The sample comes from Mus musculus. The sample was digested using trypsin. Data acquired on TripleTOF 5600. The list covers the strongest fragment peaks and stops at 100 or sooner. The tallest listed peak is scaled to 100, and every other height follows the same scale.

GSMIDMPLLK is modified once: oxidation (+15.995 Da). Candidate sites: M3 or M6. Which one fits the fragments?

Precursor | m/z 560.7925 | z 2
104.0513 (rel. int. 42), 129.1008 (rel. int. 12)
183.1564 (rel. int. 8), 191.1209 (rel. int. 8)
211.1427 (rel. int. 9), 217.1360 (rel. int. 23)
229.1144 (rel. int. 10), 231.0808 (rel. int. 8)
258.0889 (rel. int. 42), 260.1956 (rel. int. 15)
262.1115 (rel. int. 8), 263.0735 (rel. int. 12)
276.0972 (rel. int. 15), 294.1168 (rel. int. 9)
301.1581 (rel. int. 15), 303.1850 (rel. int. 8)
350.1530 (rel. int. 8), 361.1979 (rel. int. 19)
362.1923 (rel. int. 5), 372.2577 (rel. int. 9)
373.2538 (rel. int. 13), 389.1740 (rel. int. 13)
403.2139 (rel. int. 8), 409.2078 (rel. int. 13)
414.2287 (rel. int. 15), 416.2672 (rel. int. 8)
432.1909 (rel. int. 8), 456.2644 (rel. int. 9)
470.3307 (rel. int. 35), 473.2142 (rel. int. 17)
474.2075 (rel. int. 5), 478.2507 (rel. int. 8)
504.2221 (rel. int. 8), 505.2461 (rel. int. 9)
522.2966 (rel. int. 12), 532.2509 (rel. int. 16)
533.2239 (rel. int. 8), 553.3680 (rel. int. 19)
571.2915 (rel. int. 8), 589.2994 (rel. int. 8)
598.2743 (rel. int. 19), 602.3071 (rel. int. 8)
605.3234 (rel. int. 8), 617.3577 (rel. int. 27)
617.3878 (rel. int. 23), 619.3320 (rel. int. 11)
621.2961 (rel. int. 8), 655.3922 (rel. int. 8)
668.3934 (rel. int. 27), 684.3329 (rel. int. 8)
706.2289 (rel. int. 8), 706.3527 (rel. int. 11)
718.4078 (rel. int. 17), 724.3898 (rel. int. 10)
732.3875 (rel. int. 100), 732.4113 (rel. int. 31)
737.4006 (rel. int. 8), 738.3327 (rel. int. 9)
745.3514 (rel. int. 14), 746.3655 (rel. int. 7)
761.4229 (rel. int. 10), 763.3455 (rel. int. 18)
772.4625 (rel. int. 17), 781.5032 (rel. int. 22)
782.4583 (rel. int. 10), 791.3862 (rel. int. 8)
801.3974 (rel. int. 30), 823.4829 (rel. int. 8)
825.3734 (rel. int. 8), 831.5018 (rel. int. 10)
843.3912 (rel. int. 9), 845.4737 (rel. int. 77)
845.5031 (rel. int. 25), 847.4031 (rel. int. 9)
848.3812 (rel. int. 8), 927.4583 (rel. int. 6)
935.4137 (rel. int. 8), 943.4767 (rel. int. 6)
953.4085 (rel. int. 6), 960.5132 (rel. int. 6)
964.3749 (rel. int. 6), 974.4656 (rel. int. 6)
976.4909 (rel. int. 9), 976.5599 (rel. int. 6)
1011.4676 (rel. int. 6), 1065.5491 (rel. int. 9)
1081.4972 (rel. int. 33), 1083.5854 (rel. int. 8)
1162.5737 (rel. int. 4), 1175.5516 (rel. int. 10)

The modification is assigned to M6: GSMIDM(+15.99)PLLK. y_5 at 617.3577, y_6 at 732.3875 and y_7 at 845.4737 can be explained by M6 but not by M3.

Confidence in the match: 99%
Peak identities: 732.3875 [y_6]; 845.4737 [y_7]; 104.0513 [imm M]; 258.0889 [b_3-H2O]; 470.3307 [y_4]; 617.3577 [y_5]; 668.3934 [y_6-CH4SO]; 553.3680 [y_5-CH4SO]; 260.1956 [y_2]; 276.0972 [b_3]; 414.2287 [y_7-H2O 2+]; 129.1008 [y_1-H2O]; 504.2221 [b_5]; 974.4656 [b_9]